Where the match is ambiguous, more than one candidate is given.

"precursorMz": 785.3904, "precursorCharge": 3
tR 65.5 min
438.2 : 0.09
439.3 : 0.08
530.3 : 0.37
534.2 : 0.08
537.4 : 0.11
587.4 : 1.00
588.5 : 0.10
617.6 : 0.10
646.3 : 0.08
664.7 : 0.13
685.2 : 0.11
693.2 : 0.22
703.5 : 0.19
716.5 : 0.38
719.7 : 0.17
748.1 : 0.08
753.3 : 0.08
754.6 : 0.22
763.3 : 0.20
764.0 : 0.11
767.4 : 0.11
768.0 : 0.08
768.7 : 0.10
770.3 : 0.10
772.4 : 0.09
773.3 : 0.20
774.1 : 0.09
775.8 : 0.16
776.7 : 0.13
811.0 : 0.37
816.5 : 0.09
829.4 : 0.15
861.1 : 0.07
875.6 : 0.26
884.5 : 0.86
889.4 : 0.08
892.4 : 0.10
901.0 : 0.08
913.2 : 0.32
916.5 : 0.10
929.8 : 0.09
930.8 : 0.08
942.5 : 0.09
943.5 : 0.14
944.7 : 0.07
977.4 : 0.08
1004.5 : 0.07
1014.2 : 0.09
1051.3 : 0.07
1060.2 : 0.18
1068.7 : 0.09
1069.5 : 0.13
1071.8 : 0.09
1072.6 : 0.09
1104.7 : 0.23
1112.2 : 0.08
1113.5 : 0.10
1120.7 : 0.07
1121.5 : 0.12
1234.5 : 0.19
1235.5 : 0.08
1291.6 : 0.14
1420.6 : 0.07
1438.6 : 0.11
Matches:
1) FTVETQGETGALGFSIEGPSQAK - 99%
Mods: none; Monoisotopic mass: 2353.1438 Da; Mass error: +2.4 ppm; Explained intensity: 60%; Backbone bonds with an ion: 12 of 22; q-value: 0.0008; Order not shown by the fragments: F1-V3, E4-T5, Q6-E8, T9-A11, P19-A22
Ions assigned:
m/z 587.4: y6
m/z 884.5: b17(2+)
m/z 716.5: y7
m/z 530.3: y5
m/z 811.0: b16-H2O(2+)
m/z 913.2: b18(2+)
m/z 875.6: b17-H2O(2+)
m/z 1104.7: b22(2+)
m/z 754.6: b15-H2O(2+)
m/z 763.3: b7 or b15(2+)
m/z 1234.5: b12
m/z 1060.2: b21-H2O(2+)
m/z 829.4: y8
m/z 1291.6: b13
m/z 1121.5: b11
m/z 1438.6: b14
m/z 892.4: b8
m/z 617.6: y12(2+)
m/z 916.5: y9
m/z 588.5: y6 iso1
m/z 889.4: y18(2+)
m/z 646.3: b13(2+)
m/z 1235.5: b12 iso1
m/z 1120.7: y11
m/z 1004.5: y20(2+)
m/z 1420.6: b14-H2O

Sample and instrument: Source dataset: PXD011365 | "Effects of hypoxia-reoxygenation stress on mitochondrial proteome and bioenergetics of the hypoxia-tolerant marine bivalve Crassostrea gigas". The sample analysed here came from Magallana gigas. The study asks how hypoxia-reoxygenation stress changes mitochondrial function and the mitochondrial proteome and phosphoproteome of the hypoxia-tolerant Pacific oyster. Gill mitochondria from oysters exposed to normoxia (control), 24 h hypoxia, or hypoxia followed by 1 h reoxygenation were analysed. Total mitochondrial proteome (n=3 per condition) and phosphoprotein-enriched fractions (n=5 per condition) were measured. enzyme=trypsin. The data were collected using CID fragmentation. Expect fragment mass errors of up to 0.5 m/z.